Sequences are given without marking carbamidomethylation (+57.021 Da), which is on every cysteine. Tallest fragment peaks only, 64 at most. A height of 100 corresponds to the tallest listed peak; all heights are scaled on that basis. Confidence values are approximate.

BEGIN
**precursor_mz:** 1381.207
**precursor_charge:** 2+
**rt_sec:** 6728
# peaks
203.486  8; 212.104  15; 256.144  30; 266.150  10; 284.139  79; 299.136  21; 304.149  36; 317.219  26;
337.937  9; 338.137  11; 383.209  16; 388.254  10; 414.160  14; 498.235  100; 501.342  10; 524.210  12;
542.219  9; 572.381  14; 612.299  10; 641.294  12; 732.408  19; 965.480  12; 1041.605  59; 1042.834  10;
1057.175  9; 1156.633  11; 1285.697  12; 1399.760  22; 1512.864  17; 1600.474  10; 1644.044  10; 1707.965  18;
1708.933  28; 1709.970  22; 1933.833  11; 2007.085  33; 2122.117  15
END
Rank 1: EEPWVDPNSPVLLEDPVLCALAK(ac)K, 85%
Modifications: acetylation on K23
Elemental formula: C125H197N29O39S
Theoretical neutral mass: 2760.4044 Da
Cleavages seen: 11 of 23
Order taken from the database: E1-W4, D6-S9, P10-L13, P16-L18, K23-K24
Identified fragments:
  317.219 y2
  388.254 y3
  501.342 y4
  572.381 y5
  732.408 y6
  1041.605 y9
  1156.633 y10
  1285.697 y11
  1707.965 y15
  542.219 b4
  641.294 b5
  338.137 b3-18
  524.210 b4-18
  299.136 internal PNS
  383.209 internal PWV
  414.160 internal DPNS
  498.235 internal PWVD

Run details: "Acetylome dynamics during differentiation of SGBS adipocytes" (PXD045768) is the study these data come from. The biological source of the sample is Homo sapiens. Experimental condition: strain: SGBS; material: differentiating adipocytes (cells); treatment: adipogenic differentiation; extract: acetyl-lysine immunoaffinity enriched peptides. Proteolysis was carried out with trypsin. Recorded on Q Exactive HF.